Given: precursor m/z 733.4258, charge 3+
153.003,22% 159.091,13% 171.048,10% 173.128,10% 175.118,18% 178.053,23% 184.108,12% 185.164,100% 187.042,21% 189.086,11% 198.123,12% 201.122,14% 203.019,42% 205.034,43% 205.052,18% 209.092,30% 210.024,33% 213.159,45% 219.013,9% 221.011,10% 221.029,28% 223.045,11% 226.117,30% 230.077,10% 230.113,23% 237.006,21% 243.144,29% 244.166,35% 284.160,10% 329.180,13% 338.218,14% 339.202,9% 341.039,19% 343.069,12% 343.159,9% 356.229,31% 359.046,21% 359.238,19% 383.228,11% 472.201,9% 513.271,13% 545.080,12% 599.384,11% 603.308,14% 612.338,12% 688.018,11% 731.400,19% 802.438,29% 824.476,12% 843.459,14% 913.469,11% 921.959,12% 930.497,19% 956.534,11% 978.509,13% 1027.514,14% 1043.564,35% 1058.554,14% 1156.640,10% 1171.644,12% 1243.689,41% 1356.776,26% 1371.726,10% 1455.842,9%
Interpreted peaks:
a2: 185.164
b2: 213.159
y2: 244.166
TQV internal: 329.180
DNL internal: 343.159
NLK internal: 356.229
b4-H2O: 383.228
LEDN internal: 472.201
y5: 599.384
b8-H2O: 824.476
y7: 843.459
y8: 956.534
y9: 1043.564
y10: 1156.640
y11: 1243.689
y12: 1356.776
y13: 1455.842
Assignment: VLTSLTQVLSLSLEDNLKPK [confident, 99%]
PTMs: none
Intensity explained: 34%
Cleavages seen: 10 of 19
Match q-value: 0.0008
Precursor neutral mass: 2197.256 Da

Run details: The analysed material came from Arabidopsis thaliana. Proteins were subjected to digestion with trypsin. Instrument | Q Exactive.